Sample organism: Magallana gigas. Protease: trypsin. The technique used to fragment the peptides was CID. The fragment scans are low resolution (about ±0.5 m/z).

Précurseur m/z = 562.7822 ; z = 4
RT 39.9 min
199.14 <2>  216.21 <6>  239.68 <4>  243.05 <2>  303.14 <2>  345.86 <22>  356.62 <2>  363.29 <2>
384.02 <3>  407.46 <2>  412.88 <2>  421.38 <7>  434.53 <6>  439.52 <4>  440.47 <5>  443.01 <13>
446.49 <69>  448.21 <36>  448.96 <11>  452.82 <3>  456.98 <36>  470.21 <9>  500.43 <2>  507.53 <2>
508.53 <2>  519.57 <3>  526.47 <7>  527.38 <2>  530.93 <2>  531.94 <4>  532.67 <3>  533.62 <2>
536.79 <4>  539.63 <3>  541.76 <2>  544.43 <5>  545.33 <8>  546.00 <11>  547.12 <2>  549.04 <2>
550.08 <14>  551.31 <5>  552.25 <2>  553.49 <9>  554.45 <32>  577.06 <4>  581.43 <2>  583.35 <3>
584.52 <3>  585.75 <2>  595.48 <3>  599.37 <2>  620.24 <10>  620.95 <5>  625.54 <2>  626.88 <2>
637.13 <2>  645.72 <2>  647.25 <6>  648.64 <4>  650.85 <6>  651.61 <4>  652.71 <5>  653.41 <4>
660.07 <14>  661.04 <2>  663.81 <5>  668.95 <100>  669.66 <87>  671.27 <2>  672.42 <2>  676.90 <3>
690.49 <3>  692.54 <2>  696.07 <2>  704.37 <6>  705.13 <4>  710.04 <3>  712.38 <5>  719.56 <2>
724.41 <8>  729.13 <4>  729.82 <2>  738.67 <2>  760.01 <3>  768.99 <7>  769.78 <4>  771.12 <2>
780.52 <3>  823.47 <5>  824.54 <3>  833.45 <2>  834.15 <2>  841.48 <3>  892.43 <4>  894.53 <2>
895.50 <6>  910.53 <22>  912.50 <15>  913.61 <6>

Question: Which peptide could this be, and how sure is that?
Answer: NQKVIEEAPSTFVDPDM[+15.9949]RR (confident)

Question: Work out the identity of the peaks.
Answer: 243.05 -> b_2, 345.86 -> y_5^2, 446.49 -> y_11^3, 456.98 -> b_8^2, 470.21 -> b_4, 550.08 -> y_14-H2O^3, 583.35 -> b_5, 620.24 -> y_10^2, 660.07 -> y_11-H2O^2, 668.95 -> y_11^2, 669.66 -> y_17^3, 712.38 -> b_6, 841.48 -> b_7, 912.50 -> b_8, 913.61 -> b_8 iso1

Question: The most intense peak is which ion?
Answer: Peak m/z 668.95 -> y_11^2: the last 11 residues (PSTFVDPDMRR), charge 2+.